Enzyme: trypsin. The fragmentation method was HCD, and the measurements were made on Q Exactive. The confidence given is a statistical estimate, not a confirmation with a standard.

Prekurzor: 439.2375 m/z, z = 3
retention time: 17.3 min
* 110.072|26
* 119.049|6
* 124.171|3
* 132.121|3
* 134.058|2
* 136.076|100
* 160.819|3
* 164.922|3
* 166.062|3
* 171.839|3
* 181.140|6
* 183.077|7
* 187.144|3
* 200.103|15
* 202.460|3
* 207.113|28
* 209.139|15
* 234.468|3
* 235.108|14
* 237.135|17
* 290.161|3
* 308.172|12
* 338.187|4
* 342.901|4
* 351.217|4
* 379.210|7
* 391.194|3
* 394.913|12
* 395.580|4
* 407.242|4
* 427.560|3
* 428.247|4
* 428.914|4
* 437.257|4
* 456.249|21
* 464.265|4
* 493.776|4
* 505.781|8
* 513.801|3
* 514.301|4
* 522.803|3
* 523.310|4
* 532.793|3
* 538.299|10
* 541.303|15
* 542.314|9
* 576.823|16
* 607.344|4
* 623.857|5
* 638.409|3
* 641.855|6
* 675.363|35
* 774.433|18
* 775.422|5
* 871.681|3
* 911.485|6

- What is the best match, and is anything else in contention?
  {"YAAVHVHTNAAR(+6.02)": 0.99}

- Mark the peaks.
  136.076,Y immonium
675.363,y6
207.113,a2
110.072,H immonium
456.249,y8++
774.433,y7
237.135,internal VH
576.823,y11++
541.303,y10++
209.139,internal VH-CO
235.108,b2
308.172,internal AVH
538.299,y5
505.781,y9++
379.210,y7-NH3++
181.140,y1
911.485,y8
437.257,y4
338.187,y6++
407.242,internal AVHV
532.793,y10-NH3++

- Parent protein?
  Protein phosphatase 1F (PPM1F, P49593), residues 208 to 219.